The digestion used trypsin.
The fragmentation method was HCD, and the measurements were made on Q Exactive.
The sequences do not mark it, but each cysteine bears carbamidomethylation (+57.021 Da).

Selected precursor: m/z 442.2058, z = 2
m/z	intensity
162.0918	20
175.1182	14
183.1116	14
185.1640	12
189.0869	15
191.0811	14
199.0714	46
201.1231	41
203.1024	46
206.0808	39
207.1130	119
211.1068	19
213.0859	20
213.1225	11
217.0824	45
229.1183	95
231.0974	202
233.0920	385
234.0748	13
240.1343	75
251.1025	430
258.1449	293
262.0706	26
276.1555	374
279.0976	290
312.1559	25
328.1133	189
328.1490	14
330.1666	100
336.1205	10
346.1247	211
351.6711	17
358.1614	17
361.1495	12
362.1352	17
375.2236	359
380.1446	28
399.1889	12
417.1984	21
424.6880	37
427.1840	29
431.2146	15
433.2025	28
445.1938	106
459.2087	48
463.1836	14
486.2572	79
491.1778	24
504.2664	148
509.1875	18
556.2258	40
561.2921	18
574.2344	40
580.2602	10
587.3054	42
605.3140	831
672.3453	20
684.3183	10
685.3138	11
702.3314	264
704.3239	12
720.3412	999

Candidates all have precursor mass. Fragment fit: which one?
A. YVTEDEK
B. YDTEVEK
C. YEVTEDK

The peptide is YDTEVEK (B).

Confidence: very strong
Matched peaks:
internal-DT-CO	189.0869
internal-DT-H2O	199.0714
internal-EV-CO	201.1231
internal-TE-CO	203.1024
internal-EV-H2O	211.1068
internal-TE-H2O	213.0859
internal-DT	217.0824
internal-EV	229.1183
internal-TE	231.0974
a2	251.1025
y2-H2O	258.1449
y2	276.1555
b2	279.0976
internal-TEV-H2O	312.1559
internal-DTE-H2O	328.1133
internal-TEV	330.1666
internal-DTE	346.1247
y6-H2O 2+	351.6711
internal-EVE	358.1614
b3-H2O	362.1352
y3	375.2236
b3	380.1446
parent-H2O 2+	433.2025
internal-DTEV	445.1938
internal-TEVE	459.2087
y4-H2O	486.2572
b4-H2O	491.1778
y4	504.2664
b4	509.1875
y5-H2O	587.3054
y5	605.3140
y6-H2O	702.3314
y6	720.3412